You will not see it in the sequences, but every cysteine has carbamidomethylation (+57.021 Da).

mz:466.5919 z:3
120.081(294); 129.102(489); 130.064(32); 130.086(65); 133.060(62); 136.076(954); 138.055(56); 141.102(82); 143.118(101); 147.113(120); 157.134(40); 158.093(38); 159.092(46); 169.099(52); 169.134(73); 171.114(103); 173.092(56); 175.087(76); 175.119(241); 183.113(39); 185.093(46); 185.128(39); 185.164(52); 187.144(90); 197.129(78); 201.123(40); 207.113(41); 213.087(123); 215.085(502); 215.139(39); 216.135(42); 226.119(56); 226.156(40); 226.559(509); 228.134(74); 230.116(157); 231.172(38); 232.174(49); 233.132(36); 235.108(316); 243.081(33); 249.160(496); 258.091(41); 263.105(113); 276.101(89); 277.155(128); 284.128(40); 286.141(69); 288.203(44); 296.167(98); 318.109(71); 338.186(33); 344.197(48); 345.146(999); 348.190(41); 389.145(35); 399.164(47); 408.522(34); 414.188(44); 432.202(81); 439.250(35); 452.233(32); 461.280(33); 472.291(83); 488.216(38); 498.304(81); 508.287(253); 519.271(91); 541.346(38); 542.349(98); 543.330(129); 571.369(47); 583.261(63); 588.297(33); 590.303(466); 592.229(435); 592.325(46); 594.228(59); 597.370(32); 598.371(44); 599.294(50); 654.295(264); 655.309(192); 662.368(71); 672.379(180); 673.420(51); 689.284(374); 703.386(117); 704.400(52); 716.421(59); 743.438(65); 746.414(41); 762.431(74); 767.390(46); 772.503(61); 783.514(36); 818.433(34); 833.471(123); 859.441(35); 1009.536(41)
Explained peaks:
* 175.12 = y1
* 288.20 = y2
* 508.29 = y4
* 226.16 = b2
* 472.29 = b4
* 743.44 = b7
* 158.09 = y1-NH3
* 228.13 = b4-NH3++
* 120.08 = immonium F
* 136.08 = immonium Y
Sequence: KPVFVTAM[Oxidation]GYIR (prob. 0.99)
Mods: oxidation on M8
Chemical formula: C65H104N16O16S
Precursor mass error: +0.1 ppm
Matched intensity: 17%
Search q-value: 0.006
Protein's organism: Fervidobacterium changbaicum
Order not shown by the fragments: K1-P2, V3-F4, V5-A7, G9-Y10

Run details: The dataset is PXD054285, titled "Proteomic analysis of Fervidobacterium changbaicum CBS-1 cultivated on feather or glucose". The sample comes from Fervidobacterium changbaicum. Protein digestion was performed with trypsin. The instrument was Orbitrap Exploris 480.